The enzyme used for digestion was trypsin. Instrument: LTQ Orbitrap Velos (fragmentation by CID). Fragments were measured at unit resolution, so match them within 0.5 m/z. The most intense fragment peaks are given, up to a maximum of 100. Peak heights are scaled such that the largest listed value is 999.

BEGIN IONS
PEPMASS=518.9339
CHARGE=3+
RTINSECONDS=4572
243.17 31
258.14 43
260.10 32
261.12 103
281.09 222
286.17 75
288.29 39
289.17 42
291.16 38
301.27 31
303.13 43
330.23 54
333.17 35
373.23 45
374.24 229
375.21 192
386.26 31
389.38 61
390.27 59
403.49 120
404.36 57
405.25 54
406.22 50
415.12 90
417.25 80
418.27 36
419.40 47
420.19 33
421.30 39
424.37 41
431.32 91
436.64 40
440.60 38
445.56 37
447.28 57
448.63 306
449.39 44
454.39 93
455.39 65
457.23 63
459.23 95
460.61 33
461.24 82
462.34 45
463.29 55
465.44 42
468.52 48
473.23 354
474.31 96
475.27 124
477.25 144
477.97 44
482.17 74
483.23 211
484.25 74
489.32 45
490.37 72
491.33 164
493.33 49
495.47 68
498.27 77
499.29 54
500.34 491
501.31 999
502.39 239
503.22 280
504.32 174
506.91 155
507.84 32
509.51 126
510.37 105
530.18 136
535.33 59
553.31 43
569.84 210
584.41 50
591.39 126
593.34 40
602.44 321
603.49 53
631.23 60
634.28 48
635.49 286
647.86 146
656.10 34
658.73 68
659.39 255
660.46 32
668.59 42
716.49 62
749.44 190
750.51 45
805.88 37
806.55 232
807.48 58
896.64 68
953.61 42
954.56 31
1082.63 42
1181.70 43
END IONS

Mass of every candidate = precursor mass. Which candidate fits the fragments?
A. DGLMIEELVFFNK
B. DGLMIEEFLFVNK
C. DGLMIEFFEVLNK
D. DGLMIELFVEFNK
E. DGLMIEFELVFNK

Choose C, DGLMIEFFEVLNK. Per candidate, the matched b and y ions number 9 for A, 10 for B, 19 for C, 9 for D and 13 for E.

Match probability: 99%
Ions assigned:
a3	258.14
y2	261.12
b3	286.17
y3	374.24
b4	417.25
y7^2	448.63
y4	473.23
y4 M+1	474.31
b8^2	477.25
b5	530.18
y9^2	569.84
b10^2	591.39
y5	602.44
y5 M+1	603.49
y10^2	635.49
b11^2	647.86
b6	659.39
b6 M+1	660.46
y6	749.44
y6 M+1	750.51
b7	806.55
b7 M+1	807.48
y7	896.64
b8	953.61
b8 M+1	954.56
b9	1082.63
b10	1181.70